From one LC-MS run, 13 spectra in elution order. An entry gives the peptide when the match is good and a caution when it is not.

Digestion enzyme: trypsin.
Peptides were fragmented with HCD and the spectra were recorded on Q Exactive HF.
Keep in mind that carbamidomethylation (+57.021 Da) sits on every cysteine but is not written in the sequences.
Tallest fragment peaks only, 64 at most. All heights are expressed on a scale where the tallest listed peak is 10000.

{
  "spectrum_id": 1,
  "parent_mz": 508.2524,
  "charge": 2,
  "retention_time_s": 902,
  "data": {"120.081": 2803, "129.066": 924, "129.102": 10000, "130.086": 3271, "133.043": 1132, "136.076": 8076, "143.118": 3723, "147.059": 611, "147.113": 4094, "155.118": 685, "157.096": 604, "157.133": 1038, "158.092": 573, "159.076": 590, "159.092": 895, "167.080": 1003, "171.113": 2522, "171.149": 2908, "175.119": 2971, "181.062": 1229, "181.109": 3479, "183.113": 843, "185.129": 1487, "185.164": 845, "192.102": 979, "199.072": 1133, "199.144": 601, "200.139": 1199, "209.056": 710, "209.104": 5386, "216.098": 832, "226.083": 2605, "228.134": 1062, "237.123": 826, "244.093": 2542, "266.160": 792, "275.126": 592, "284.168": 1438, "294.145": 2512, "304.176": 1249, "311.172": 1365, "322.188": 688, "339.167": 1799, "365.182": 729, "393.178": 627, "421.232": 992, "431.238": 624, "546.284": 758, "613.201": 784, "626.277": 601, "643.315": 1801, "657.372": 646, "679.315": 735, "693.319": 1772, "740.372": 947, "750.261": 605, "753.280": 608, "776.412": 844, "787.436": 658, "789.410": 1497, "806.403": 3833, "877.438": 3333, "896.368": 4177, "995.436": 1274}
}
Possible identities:
- HAIMICNR isolated at M+1 [98%]
What each peak is: 133.043 [Imm-C(cam)], 158.092 [y(1)-NH3], 175.119 [y(1)], 181.109 [a(2)], 209.104 [b(2)], 304.176 [b(3)-H2O], 322.188 [b(3)], 693.319 [y(5)], 806.403 [y(6)], 877.438 [y(7)]

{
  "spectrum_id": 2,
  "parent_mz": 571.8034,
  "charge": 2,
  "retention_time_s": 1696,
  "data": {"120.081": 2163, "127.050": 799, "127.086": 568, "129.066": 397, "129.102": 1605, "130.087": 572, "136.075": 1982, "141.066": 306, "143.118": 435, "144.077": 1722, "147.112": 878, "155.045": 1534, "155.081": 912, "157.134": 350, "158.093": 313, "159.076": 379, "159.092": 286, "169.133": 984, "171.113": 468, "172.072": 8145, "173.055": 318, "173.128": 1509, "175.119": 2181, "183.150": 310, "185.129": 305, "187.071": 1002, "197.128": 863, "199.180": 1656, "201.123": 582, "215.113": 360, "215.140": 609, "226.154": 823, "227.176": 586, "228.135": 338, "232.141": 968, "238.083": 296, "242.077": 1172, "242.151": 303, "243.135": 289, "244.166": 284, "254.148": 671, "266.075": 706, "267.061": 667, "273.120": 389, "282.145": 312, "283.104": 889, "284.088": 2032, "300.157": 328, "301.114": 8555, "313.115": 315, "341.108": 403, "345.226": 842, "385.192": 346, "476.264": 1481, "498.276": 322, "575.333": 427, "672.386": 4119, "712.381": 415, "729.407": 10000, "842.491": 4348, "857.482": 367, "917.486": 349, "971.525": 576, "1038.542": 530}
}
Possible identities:
- NGELEN[Deamidated]IKPK [75%]
What each peak is: 129.102 [y(1)-H2O], 130.087 [y(1)-NH3], 144.077 [a(2)], 147.112 [y(1)], 155.045 [b(2)-NH3], 159.076 [int(GE-CO)], 172.072 [b(2)], 187.071 [int(GE)], 215.140 [int(EL-CO)], 226.154 [y(2)-H2O], 243.135 [int(EL)], 244.166 [y(2)], 273.120 [a(3)], 282.145 [int(GEL-H2O)], 283.104 [b(3)-H2O], 284.088 [b(3)-NH3], 300.157 [int(GEL)], 301.114 [b(3)], 712.381 [y(6)-NH3], 729.407 [y(6)], 842.491 [y(7)], 971.525 [y(8)]

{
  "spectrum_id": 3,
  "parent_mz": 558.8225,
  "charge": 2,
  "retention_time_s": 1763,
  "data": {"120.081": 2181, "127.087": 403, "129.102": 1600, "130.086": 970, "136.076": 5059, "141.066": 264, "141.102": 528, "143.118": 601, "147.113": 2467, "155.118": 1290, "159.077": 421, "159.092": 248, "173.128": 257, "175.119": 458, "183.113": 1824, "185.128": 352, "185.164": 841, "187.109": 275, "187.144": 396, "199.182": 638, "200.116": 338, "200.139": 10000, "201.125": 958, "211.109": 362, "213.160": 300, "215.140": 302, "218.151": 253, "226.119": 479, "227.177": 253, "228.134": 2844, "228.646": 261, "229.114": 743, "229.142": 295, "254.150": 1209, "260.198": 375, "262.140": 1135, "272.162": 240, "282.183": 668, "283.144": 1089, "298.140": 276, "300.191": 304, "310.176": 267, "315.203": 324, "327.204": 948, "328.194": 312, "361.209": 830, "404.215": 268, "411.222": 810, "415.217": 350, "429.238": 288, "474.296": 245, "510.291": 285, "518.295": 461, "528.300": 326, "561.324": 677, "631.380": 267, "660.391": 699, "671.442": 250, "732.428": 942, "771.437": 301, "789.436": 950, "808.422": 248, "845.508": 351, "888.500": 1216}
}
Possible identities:
- NLVEVSLVDK isolated at M+1 [99%]
What each peak is: 129.102 [y(1)-H2O], 130.086 [y(1)-NH3], 147.113 [y(1)], 173.128 [int(SL-CO)], 183.113 [int(SL-H2O)], 185.164 [int(LV-CO)], 187.109 [int(VS)], 200.139 [a(2)], 201.125 [int(SL)], 211.109 [b(2)-NH3], 213.160 [int(LV)], 228.134 [b(2)], 262.140 [y(2)], 272.162 [y(5)-H2O++], 282.183 [int(VSL-H2O)], 300.191 [int(VSL)], 310.176 [b(3)-NH3], 327.204 [b(3)], 361.209 [y(3)], 415.217 [int(VEVS)], 429.238 [int(EVSL)], 474.296 [y(4)], 561.324 [y(5)], 660.391 [y(6)], 789.436 [y(7)], 888.500 [y(8)]

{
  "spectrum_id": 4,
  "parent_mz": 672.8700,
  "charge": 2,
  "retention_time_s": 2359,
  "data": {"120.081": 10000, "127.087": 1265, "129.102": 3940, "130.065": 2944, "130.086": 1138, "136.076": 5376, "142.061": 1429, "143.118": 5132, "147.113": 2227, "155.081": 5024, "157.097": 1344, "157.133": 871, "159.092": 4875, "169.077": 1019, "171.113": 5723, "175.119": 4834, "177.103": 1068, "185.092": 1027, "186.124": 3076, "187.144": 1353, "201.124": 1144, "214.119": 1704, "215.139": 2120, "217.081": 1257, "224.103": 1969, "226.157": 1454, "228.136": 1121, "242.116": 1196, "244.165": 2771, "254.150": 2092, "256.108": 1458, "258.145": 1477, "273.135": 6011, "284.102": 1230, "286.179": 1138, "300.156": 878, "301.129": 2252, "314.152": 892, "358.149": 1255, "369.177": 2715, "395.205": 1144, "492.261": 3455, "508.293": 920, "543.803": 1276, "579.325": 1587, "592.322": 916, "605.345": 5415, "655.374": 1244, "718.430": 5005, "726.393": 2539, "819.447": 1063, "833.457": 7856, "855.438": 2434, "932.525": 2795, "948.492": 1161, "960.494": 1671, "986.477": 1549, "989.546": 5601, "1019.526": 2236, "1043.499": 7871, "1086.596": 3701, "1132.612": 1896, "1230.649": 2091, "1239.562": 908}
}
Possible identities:
- IGSPGVDILSVMR isolated at M+1 [99%]
What each peak is: 143.118 [a(2)], 171.113 [b(2)], 175.119 [y(1)], 224.103 [int(GSP-H2O)], 242.116 [int(GSP)], 254.150 [int(PGV)], 258.145 [b(3)], 369.177 [int(PGVD)], 492.261 [y(4)], 543.803 [y(10)++], 605.345 [y(5)], 718.430 [y(6)], 833.457 [y(7)], 932.525 [y(8)], 989.546 [y(9)], 1086.596 [y(10)], 1230.649 [y(12)]

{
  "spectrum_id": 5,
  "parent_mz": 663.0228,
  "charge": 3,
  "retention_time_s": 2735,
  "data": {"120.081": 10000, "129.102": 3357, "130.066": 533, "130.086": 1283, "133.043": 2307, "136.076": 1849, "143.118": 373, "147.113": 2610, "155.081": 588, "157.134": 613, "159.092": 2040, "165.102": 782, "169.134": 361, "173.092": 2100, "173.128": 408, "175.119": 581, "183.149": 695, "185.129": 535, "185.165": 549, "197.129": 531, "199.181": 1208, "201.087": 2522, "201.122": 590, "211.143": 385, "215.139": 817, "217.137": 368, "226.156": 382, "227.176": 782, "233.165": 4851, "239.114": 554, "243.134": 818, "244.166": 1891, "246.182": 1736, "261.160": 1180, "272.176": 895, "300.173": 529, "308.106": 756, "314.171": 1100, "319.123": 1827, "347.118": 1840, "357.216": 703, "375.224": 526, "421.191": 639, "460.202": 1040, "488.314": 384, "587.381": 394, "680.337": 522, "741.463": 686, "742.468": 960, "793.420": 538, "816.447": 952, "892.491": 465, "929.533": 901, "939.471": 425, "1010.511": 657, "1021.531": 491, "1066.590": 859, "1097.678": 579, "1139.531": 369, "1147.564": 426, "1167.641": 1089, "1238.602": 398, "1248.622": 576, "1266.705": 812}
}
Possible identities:
- LFCWIVTHINDVIEVK isolated at M+1 [99%]
What each peak is: 120.081 [Imm-F], 129.102 [y(1)-H2O], 130.086 [y(1)-NH3], 133.043 [Imm-C(cam)], 147.113 [y(1)], 159.092 [Imm-W], 173.128 [int(VT-CO)], 201.122 [int(VT)], 215.139 [int(IE-CO)], 233.165 [a(2)], 239.114 [int(TH)], 243.134 [int(IE)], 246.182 [y(2)], 261.160 [b(2)], 272.176 [int(WI-CO)], 300.173 [int(WI)], 308.106 [int(FC)], 319.123 [int(CW-CO)], 347.118 [int(CW)], 357.216 [y(3)-H2O], 375.224 [y(3)], 421.191 [b(3)], 460.202 [int(CWI)], 587.381 [y(5)], 816.447 [y(7)], 929.533 [y(8)], 1066.590 [y(9)], 1167.641 [y(10)], 1266.705 [y(11)]

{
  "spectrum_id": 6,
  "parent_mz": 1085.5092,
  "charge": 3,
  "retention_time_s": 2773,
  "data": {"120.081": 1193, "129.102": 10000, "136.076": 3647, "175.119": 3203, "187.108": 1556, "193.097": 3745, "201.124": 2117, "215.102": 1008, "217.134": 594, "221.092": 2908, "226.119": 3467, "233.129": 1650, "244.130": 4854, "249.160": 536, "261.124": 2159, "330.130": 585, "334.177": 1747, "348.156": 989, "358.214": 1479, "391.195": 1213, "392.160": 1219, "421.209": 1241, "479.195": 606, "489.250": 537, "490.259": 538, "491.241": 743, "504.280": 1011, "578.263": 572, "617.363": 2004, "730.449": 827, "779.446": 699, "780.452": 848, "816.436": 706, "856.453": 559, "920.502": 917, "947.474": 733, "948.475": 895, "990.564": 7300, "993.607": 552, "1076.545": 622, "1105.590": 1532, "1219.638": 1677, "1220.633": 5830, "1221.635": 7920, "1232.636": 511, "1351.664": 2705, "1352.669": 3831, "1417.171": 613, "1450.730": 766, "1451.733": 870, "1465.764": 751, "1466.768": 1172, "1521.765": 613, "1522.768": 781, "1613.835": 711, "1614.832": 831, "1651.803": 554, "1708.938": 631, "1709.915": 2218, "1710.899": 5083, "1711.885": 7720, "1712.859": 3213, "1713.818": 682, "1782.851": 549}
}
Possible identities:
- GYISPYMVTDTDKMEAVMDDPYILITDR isolated at M+2 [99%]
What each peak is: 136.076 [Imm-Y], 175.119 [y(1)], 193.097 [a(2)], 221.092 [b(2)], 244.130 [y(4)-NH3++], 334.177 [b(3)], 348.156 [int(SPY)], 391.195 [y(3)], 421.209 [b(4)], 479.195 [int(SPYM)], 504.280 [y(4)], 617.363 [y(5)], 730.449 [y(6)], 990.564 [y(8)], 1105.590 [y(9)], 1351.664 [y(11)], 1352.669 [y(11) M+1], 1450.730 [y(12)], 1451.733 [y(12) M+1], 1521.765 [y(13)], 1522.768 [y(13) M+1]

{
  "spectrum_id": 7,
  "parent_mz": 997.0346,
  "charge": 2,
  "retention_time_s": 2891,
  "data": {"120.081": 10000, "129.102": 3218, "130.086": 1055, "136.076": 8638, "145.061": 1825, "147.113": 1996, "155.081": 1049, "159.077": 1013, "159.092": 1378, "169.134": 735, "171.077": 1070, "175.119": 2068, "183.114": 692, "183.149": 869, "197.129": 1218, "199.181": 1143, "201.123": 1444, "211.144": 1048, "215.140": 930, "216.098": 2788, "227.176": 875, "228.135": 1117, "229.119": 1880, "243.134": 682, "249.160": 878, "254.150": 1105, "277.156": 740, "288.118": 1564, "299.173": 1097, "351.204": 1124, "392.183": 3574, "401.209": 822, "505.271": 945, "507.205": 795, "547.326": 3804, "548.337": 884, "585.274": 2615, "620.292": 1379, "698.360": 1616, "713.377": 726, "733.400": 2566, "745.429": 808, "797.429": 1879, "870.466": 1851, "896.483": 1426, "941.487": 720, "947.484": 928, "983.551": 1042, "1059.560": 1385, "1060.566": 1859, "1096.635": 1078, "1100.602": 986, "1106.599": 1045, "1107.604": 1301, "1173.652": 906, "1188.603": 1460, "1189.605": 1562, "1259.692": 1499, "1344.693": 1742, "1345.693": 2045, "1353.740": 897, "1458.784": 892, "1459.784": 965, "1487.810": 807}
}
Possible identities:
- LDYLDLYLIHWPVGFK isolated at M+1 [99%]
What each peak is: 120.081 [Imm-F], 129.102 [y(1)-H2O], 130.086 [y(1)-NH3], 136.076 [Imm-Y], 147.113 [y(1)], 159.092 [Imm-W], 169.134 [int(PV-CO)], 197.129 [int(PV)], 199.181 [int(LI-CO)], 201.123 [a(2)], 227.176 [int(LI)], 229.119 [b(2)], 254.150 [int(PVG)], 277.156 [y(2)-NH3], 351.204 [y(3)], 392.183 [b(3)], 505.271 [b(4)], 547.326 [y(5)], 620.292 [b(5)], 733.400 [y(6)], 870.466 [y(7)], 983.551 [y(8)], 1096.635 [y(9)], 1487.810 [y(12)]

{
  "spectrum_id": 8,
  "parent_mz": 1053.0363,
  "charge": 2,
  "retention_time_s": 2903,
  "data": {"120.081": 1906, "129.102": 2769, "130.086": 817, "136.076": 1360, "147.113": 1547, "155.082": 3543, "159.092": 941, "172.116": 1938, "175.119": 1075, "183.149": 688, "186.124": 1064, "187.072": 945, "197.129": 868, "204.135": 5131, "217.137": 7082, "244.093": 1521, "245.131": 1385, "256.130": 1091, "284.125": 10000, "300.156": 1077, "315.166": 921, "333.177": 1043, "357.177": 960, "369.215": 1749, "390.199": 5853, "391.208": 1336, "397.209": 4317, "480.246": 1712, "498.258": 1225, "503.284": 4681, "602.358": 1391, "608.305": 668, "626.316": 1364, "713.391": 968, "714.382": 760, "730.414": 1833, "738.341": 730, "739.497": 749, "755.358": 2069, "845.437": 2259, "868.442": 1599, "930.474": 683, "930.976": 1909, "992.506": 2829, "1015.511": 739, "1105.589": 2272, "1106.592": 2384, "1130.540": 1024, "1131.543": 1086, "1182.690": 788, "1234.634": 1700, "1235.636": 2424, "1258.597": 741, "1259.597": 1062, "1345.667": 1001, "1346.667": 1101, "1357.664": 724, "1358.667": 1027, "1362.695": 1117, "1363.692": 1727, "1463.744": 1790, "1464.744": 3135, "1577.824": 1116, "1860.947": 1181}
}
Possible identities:
- MIPGELTQELFDQVLGEGK isolated at M+1 [99%]
What each peak is: 120.081 [Imm-F], 129.102 [y(1)-H2O], 130.086 [y(1)-NH3], 147.113 [y(1)], 155.082 [int(PG)], 186.124 [y(2)-H2O], 187.072 [int(GE)], 204.135 [y(2)], 217.137 [a(2)], 244.093 [int(DQ)], 245.131 [b(2)], 284.125 [int(PGE)], 300.156 [int(GEL)], 315.166 [y(3)-H2O], 333.177 [y(3)], 357.177 [int(LGEG)], 390.199 [y(4)], 397.209 [int(IPGE)], 498.258 [int(PGELT)], 503.284 [y(5)], 602.358 [y(6)], 626.316 [int(PGELTQ)], 713.391 [y(7)-NH3], 730.414 [y(7)], 845.437 [y(8)], 930.474 [y(17)++], 930.976 [y(17)++ M+1], 992.506 [y(9)], 1105.589 [y(10)], 1106.592 [y(10) M+1], 1234.634 [y(11)], 1235.636 [y(11) M+1], 1345.667 [y(12)-NH3], 1346.667 [y(12)-NH3 M+1], 1362.695 [y(12)], 1363.692 [y(12) M+1], 1463.744 [y(13)], 1464.744 [y(13) M+1]

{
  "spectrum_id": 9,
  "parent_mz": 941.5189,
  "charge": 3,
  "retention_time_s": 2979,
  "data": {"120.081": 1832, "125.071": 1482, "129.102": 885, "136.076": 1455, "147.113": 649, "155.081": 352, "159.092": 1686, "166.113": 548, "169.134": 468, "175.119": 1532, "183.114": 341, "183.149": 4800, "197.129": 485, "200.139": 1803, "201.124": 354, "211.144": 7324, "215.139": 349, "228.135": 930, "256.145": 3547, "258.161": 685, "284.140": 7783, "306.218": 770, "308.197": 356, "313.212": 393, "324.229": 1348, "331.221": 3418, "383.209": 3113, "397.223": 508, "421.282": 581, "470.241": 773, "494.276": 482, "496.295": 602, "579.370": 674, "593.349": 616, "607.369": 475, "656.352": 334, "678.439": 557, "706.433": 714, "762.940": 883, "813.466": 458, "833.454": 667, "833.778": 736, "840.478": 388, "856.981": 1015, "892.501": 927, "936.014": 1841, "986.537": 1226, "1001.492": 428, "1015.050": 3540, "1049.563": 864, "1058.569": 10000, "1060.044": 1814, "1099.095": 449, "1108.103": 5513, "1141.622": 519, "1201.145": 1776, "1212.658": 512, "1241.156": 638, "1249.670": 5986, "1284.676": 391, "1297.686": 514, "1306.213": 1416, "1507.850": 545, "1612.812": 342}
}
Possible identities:
- LPLPWVSGTSASTPVVAGMLALINDRR isolated at M+1 [99%]
What each peak is: 159.092 [Imm-W], 166.113 [y(2)++], 169.134 [int(PV-CO)], 175.119 [y(1)], 183.149 [a(2)], 197.129 [int(PV)], 200.139 [int(IN-CO)], 211.144 [b(2)], 228.135 [int(IN)], 256.145 [int(PW-CO)], 284.140 [int(PW)], 306.218 [b(3)-H2O], 308.197 [int(PLP)], 313.212 [y(2)-H2O], 324.229 [b(3)], 331.221 [y(2)], 383.209 [int(PWV)], 397.223 [int(LPW)], 421.282 [b(4)], 470.241 [int(PWVS)], 494.276 [int(PLPW)], 496.295 [int(LPWV)], 579.370 [a(5)], 593.349 [int(PLPWV)], 607.369 [b(5)], 656.352 [y(5)-NH3], 678.439 [a(6)], 706.433 [b(6)], 762.940 [y(14)++], 813.466 [y(15)++], 840.478 [y(7)-NH3], 856.981 [y(16)++], 892.501 [y(17)++], 936.014 [y(18)++], 986.537 [y(19)++], 1015.050 [y(20)++], 1049.563 [y(21)-H2O++], 1058.569 [y(21)++], 1099.095 [y(22)-H2O++], 1108.103 [y(22)++], 1141.622 [y(10)-NH3], 1201.145 [y(23)++], 1212.658 [y(11)-NH3], 1241.156 [y(24)-NH3++], 1249.670 [y(24)++], 1297.686 [b(13)], 1306.213 [y(25)++], 1507.850 [y(14)-NH3]

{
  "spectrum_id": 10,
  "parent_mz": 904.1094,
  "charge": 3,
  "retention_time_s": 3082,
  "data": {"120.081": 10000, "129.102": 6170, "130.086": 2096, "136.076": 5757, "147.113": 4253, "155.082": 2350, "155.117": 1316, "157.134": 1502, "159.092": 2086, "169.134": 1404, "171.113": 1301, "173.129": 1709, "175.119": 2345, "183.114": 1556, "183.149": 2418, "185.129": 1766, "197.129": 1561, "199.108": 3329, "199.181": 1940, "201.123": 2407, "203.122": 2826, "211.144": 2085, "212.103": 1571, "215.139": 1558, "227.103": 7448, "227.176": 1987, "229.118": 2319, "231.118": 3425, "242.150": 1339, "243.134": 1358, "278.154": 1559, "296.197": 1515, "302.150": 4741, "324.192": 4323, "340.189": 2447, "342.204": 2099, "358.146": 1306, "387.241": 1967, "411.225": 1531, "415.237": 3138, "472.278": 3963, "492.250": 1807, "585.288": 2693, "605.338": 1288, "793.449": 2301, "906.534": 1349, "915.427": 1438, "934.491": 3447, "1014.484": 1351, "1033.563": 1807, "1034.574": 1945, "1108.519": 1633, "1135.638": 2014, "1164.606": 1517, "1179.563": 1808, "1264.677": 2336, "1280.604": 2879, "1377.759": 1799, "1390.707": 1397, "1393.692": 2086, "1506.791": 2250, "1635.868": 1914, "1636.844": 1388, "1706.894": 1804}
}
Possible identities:
- VMLFDEPTSALDPEMVTEVLDVMK isolated at M+1 [90%]
What each peak is: 120.081 [Imm-F], 129.102 [y(1)-H2O], 130.086 [y(1)-NH3], 147.113 [y(1)], 203.122 [a(2)], 231.118 [b(2)], 278.154 [y(2)], 324.192 [int(EVL-H2O)], 342.204 [int(EVL)], 358.146 [int(PEM)], 492.250 [y(4)], 585.288 [int(PTSALD)], 605.338 [y(5)], 915.427 [b(8)-H2O], 934.491 [y(8)], 1033.563 [y(9)], 1034.574 [y(9) M+1], 1164.606 [y(10)], 1390.707 [y(12)]

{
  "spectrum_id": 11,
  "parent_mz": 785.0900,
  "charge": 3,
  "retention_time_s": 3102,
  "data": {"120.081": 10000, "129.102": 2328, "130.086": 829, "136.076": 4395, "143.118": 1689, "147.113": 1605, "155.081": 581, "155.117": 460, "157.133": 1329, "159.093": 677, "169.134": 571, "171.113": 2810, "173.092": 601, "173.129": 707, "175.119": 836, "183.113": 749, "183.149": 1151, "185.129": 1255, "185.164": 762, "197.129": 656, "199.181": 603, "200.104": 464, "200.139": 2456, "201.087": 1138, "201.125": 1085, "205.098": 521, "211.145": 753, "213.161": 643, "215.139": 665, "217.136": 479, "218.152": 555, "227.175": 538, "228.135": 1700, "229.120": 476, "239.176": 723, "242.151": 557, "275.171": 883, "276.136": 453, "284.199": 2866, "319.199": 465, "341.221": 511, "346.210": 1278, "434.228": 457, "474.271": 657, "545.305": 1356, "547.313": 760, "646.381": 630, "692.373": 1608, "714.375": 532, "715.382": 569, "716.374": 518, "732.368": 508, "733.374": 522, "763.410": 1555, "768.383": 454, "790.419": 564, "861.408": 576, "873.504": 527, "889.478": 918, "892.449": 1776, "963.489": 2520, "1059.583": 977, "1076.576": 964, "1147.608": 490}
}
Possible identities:
- NILGLEYFSAEEINLVLDTAK isolated at M+1 [90%]
What each peak is: 120.081 [Imm-F], 129.102 [y(1)-H2O], 130.086 [y(1)-NH3], 136.076 [Imm-Y], 147.113 [y(1)], 200.139 [a(2)], 201.125 [y(2)-NH3], 218.152 [y(2)], 228.135 [b(2)], 284.199 [int(ILG)], 319.199 [y(3)], 341.221 [b(3)], 434.228 [y(4)], 547.313 [y(5)], 646.381 [y(6)], 873.504 [y(8)]

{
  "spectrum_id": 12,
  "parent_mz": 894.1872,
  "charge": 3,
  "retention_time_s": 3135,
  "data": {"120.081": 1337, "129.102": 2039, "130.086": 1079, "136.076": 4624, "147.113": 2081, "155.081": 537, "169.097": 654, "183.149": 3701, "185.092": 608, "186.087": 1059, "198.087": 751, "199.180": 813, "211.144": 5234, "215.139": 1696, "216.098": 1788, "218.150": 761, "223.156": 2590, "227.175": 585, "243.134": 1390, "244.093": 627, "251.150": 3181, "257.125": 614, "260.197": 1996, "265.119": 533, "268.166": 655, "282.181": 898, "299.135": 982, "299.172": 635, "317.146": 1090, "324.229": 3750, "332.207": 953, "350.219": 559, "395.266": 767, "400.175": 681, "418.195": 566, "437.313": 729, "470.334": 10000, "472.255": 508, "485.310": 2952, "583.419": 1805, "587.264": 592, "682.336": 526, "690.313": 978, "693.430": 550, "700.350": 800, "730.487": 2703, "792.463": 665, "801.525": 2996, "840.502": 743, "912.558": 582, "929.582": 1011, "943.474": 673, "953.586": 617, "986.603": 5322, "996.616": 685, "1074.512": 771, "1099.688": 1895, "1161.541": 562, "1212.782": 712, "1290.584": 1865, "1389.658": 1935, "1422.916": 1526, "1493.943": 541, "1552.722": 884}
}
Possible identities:
- HLVESLLIGLLSDGHVLLEGVPGLAK isolated at M+1 [80%]
What each peak is: 129.102 [y(1)-H2O], 130.086 [y(1)-NH3], 147.113 [y(1)], 218.150 [y(2)], 223.156 [a(2)], 251.150 [b(2)], 332.207 [b(3)-H2O], 350.219 [b(3)], 485.310 [y(5)], 792.463 [b(7)], 996.616 [y(10)]

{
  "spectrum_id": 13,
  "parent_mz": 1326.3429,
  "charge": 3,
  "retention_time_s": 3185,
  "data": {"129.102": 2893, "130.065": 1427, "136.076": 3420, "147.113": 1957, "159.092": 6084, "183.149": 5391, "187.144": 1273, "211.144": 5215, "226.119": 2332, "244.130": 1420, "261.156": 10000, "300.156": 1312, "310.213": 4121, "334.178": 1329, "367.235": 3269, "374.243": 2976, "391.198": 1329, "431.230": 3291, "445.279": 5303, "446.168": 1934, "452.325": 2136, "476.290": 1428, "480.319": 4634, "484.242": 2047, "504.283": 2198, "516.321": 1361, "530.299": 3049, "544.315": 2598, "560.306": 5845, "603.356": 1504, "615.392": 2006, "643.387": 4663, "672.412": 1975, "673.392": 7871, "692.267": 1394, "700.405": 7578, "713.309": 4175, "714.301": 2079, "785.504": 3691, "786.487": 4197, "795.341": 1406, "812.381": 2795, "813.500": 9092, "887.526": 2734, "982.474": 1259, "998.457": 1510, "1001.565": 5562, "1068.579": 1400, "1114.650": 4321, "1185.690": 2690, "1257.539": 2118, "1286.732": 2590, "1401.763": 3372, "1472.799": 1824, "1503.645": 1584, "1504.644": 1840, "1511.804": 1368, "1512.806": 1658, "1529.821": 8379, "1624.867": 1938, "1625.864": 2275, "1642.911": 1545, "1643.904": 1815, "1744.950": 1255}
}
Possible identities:
- YGIPIVGLPGTIDNDVWGSDYTIGADTALNTILDAINK isolated at M+1 [85%]
- YGIPIVGLPGTIDN[Deamidated]DVWGSDYTIGADTALNTILDAINK [15%]
The extra dalton could be deamidation or an isotope peak.
What each peak is (best match): 129.102 [y(1)-H2O], 136.076 [Imm-Y], 147.113 [y(1)], 159.092 [Imm-W], 183.149 [int(IP-CO)], 211.144 [int(IP)], 244.130 [y(2)-NH3], 261.156 [y(2)], 300.156 [int(LDA)], 310.213 [int(PIV)], 334.178 [b(3)], 367.235 [int(PIVG)], 374.243 [y(3)], 431.230 [b(4)], 445.279 [y(4)], 446.168 [int(WGSD)], 480.319 [int(PIVGL)], 484.242 [int(PGTID)], 516.321 [a(5)], 544.315 [b(5)], 560.306 [y(5)], 615.392 [a(6)], 643.387 [b(6)], 672.412 [a(7)], 673.392 [y(6)], 700.405 [b(7)], 887.526 [y(8)], 1001.565 [y(9)], 1114.650 [y(10)], 1185.690 [y(11)], 1286.732 [y(12)], 1401.763 [y(13)], 1472.799 [y(14)], 1511.804 [y(15)-H2O], 1512.806 [y(15)-NH3], 1529.821 [y(15)], 1624.867 [b(16)], 1625.864 [y(16)-NH3], 1642.911 [y(16)], 1643.904 [y(16) M+1]